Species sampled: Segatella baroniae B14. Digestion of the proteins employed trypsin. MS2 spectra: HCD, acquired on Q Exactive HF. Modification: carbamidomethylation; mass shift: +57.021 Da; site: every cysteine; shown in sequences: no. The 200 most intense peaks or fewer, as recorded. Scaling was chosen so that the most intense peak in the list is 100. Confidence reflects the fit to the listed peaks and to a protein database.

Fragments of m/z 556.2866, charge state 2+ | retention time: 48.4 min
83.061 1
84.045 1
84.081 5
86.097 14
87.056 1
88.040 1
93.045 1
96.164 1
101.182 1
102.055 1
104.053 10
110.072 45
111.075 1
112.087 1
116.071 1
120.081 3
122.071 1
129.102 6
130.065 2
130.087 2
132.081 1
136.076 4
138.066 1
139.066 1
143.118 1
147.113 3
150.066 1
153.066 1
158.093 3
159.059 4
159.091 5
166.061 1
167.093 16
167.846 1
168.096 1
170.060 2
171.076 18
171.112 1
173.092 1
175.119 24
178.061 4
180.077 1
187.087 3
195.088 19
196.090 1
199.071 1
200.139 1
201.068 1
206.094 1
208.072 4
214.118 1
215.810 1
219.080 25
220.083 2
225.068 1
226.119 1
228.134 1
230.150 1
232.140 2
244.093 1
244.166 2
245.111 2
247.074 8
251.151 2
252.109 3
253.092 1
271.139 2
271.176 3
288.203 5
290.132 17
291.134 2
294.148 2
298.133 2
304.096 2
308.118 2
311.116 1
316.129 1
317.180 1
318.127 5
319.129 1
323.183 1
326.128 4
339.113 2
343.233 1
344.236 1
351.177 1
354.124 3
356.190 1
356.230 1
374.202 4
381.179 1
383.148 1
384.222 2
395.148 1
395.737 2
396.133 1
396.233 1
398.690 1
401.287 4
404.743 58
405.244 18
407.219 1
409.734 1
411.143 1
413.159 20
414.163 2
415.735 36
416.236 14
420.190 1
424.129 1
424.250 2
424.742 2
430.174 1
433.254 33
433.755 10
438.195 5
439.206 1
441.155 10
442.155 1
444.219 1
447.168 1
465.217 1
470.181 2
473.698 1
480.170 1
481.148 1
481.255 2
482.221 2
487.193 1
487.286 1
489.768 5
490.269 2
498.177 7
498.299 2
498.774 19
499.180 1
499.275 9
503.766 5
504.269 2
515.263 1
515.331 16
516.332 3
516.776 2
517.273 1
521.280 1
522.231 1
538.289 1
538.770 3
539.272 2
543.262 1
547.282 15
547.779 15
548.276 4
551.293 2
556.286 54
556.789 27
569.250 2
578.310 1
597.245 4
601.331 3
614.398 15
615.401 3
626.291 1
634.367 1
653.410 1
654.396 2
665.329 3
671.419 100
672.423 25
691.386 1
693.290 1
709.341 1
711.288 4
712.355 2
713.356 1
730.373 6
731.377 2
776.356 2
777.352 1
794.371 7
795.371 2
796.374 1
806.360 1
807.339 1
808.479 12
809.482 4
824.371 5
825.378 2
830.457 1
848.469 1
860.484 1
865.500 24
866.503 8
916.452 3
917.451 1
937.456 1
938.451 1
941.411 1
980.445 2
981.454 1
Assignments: 86.10 -> imm. L/I | 87.06 -> imm. N | 88.04 -> a1 | 104.05 -> imm. M | 110.07 -> imm. H | 111.08 -> imm. H isotope | 112.09 -> imm. R-NH3 | 158.09 -> y1-NH3 | 167.09 -> int. GH-CO | 168.10 -> int. GH-CO isotope | 175.12 -> y1 | 195.09 -> int. GH | 196.09 -> int. GH isotope | 200.14 -> int. NL-CO | 214.12 -> int. VN | 219.08 -> a2 | 220.08 -> a2 isotope | 228.13 -> int. NL | 247.07 -> b2 | 252.11 -> int. GHG | 271.14 -> int. GVN | 271.18 -> y2-NH3 | 288.20 -> y2 | 304.10 -> b3 | 326.13 -> int. MGH | 351.18 -> int. GHGV | 383.15 -> int. MGHG | 384.22 -> int. GVNL | 396.23 -> y7-NH3++ | 401.29 -> y3 | 404.74 -> y7++ | 405.24 -> y7++ isotope | 413.16 -> a4 | 414.16 -> a4 isotope | 424.74 -> y8-NH3++ | 433.25 -> y8++ | 433.76 -> y8++ isotope | 441.16 -> b4 | 442.16 -> b4 isotope | 470.18 -> a5 | 480.17 -> b5-H2O | 498.18 -> b5 | 498.30 -> y4-NH3 | 498.77 -> y9++ | 499.18 -> b5 isotope | 499.28 -> y9++ isotope | 515.33 -> y4 | 516.33 -> y4 isotope | 547.28 -> parent-H2O++ | 547.78 -> parent-NH3++ | 548.28 -> parent-NH3++ isotope | 556.29 -> parent++ | 556.79 -> parent++ isotope | 569.25 -> a6 | 597.25 -> b6 | 614.40 -> y5 | 615.40 -> y5 isotope | 654.40 -> y6-NH3 | 671.42 -> y6 | 672.42 -> y6 isotope | 711.29 -> b7 | 796.37 -> a8 | 806.36 -> b8-H2O | 807.34 -> b8-NH3 | 808.48 -> y7 | 809.48 -> y7 isotope | 824.37 -> b8 | 825.38 -> b8 isotope | 848.47 -> y8-NH3 | 865.50 -> y8 | 866.50 -> y8 isotope | 937.46 -> b9 | 938.45 -> b9 isotope
Likeliest peptide: DMGHGVNLIR
Assignment confidence: secure
Chemical formula: C46H78N16O14S | Calculated monoisotopic mass: 1110.5604 Da | Mass error: -1.6 ppm | Intensity explained: 71% | Cleavages seen: 9 of 9 | Protein: Meso-diaminopimelate D-dehydrogenase (PBR_1759, D8DYD8) | Taxon: Segatella baroniae | Neutral mass: 1110.559 Da
Another precursor seems to contribute: MWENIGSM(ox)K, 2+, precursor 556.25. Ions: 147.11 -> y1 | 294.15 -> y2 | 318.13 -> b2 | 381.18 -> y3 | 447.17 -> b3 | 665.33 -> y6 | 794.37 -> y7 | 980.45 -> y8